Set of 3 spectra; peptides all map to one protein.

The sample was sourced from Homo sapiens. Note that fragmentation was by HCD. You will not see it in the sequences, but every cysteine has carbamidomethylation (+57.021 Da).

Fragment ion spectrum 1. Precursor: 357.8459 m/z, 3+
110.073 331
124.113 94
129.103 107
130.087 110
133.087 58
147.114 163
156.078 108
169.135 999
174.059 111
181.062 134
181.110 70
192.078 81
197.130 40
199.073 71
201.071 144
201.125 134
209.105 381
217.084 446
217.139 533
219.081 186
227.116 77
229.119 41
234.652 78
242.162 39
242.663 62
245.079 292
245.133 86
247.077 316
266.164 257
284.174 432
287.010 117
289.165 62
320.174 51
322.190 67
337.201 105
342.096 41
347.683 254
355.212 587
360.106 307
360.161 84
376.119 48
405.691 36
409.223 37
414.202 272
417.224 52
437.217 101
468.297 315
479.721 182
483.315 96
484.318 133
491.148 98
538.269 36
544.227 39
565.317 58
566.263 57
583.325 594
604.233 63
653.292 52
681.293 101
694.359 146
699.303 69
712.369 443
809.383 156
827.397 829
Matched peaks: 827.397 [y7], 583.325 [y5], 355.212 [y3], 217.139 [a2], 217.084 [int. DE-CO], 712.369 [y6], 284.174 [y2], 209.105 [int. AH], 110.073 [imm H], 247.077 [int. MD], 468.297 [y4], 360.106 [int. DED], 245.079 [int. DE], 414.202 [y7 2+], 266.164 [y2-H2O], 347.683 [y6-H2O 2+], 219.081 [int. MD-CO], 479.721 [y8 2+], 147.114 [y1], 809.383 [y7-H2O], 694.359 [y6-H2O], 201.125 [int. DI-CO], 130.087 [y1-NH3], 129.103 [y1-H2O], 337.201 [y3-H2O], 437.217 [int. DIAH], 491.148 [int. MDED], 245.133 [b2], 360.161 [b3], 234.652 [y4 2+], 181.110 [int. AH-CO], 699.303 [b6-H2O], 322.190 [int. IAH], 604.233 [b5], 565.317 [y5-H2O], 376.119 [int. MDE], 342.096 [int. DED-H2O], 229.119 [int. DI], 405.691 [y7-NH3 2+]
Proposed peptide: LMDEDIAHK (99%)

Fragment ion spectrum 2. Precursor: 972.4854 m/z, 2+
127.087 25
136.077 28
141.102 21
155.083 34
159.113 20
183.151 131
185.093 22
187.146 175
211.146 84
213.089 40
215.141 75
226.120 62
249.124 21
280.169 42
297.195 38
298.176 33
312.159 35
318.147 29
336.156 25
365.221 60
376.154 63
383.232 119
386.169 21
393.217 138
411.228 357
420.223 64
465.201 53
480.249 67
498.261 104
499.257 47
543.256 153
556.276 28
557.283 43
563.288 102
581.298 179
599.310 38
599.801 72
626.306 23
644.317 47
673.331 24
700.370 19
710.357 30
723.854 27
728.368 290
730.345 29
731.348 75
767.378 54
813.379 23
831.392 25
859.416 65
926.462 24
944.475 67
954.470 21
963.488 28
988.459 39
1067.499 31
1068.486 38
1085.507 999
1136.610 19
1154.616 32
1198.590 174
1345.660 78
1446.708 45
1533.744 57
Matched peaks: 1085.507 [y10], 411.228 [b4], 728.368 [b7-H2O], 581.298 [b6-H2O], 1198.590 [y11], 543.256 [y10 2+], 393.217 [b4-H2O], 183.151 [int. LP-CO], 383.232 [a4], 498.261 [b5], 211.146 [int. LP], 1345.660 [y12], 731.348 [y7], 599.801 [y11 2+], 480.249 [b5-H2O], 859.416 [y8], 420.223 [y4], 1533.744 [y14], 767.378 [y14 2+], 644.317 [y6], 1446.708 [y13], 557.283 [y5], 988.459 [y9], 1068.486 [y10-NH3], 599.310 [b6], 312.159 [b3], 1067.499 [y10-H2O], 318.147 [int. STF-H2O], 963.488 [precursor-H2O 2+], 723.854 [y13 2+], 336.156 [int. STF], 673.331 [y12 2+], 626.306 [y6-H2O], 249.124 [int. TF]
Proposed peptide: (pyro)-QLSVSTFLPEQSSHGTSR (99%)

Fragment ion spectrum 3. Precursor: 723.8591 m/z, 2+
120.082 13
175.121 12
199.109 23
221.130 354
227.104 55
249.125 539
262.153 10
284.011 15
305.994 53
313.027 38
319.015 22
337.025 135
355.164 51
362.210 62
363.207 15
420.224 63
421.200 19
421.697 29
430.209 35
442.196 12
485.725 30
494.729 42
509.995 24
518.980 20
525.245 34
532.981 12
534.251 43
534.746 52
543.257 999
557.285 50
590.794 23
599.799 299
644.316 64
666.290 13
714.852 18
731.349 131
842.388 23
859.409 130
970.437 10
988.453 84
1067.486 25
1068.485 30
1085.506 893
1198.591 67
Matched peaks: 543.257 [y10 2+], 1085.506 [y10], 249.125 [b2], 221.130 [a2], 599.799 [y11 2+], 731.349 [y7], 859.409 [y8], 988.453 [y9], 1198.591 [y11], 644.316 [y6], 420.224 [y4], 362.210 [b3], 227.104 [int. PE], 534.746 [y10-NH3 2+], 355.164 [int. PEQ], 557.285 [y5], 534.251 [b10-NH3 2+], 494.729 [y9 2+], 430.209 [y8 2+], 485.725 [y9-H2O 2+], 1068.485 [y10-NH3], 421.697 [y8-NH3 2+], 1067.486 [b10-NH3], 842.388 [y8-NH3], 590.794 [y11-H2O 2+], 199.109 [int. PE-CO], 421.200 [y8-H2O 2+], 714.852 [precursor-H2O 2+], 666.290 [int. PEQSSH], 120.082 [imm F], 442.196 [int. PEQS], 175.121 [y1], 262.153 [y2], 970.437 [y9-H2O]
Proposed peptide: TFLPEQSSHGTSR (99%)

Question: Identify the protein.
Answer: Glutamate receptor ionotropic, delta-1 (GRID1, Q9ULK0).

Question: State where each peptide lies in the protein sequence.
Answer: LMDEDIAHK (883-891), QLSVSTFLPEQSSHGTSR (924-941), TFLPEQSSHGTSR (929-941).

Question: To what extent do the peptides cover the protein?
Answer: 3% of the protein: 27 of 1009 residues.